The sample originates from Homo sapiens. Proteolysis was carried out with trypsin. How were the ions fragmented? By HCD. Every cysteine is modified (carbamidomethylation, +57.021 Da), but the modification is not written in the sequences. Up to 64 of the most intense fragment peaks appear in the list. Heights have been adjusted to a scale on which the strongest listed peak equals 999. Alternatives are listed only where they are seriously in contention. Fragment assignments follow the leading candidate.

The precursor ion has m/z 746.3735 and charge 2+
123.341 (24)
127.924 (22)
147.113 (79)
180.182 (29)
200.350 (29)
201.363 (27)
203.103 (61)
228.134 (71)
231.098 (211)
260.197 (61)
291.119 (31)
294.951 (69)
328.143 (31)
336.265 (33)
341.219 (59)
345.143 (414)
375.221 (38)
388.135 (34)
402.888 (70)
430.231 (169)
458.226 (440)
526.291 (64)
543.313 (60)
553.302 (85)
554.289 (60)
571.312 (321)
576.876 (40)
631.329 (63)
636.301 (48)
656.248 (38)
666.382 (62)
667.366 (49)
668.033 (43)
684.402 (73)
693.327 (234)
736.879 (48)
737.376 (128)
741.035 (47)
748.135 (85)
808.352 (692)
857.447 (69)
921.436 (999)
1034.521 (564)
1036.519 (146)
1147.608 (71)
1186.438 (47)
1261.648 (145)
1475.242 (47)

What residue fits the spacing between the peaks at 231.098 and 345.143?
A residue mass of 114.043, that of asparagine (N), matches the observed gap of 114.045.

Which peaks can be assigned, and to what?
y1 147.11, a2 203.10, int. NL 228.13, b2 231.10, y2 260.20, int. NLL 341.22, b3 345.14, y3 375.22, a4 430.23, b4 458.23, a5 543.31, b5-H2O 553.30, b5-NH3 554.29, b5 571.31, y11++ 631.33, y5 636.30, b6-H2O 666.38, b6-NH3 667.37, b6 684.40, y6 693.33, y7 808.35, y8 921.44, y9 1034.52, y10 1147.61, y11 1261.65

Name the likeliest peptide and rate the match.
TENLLLDGNM(ox)DIK
Estimated confidence: confident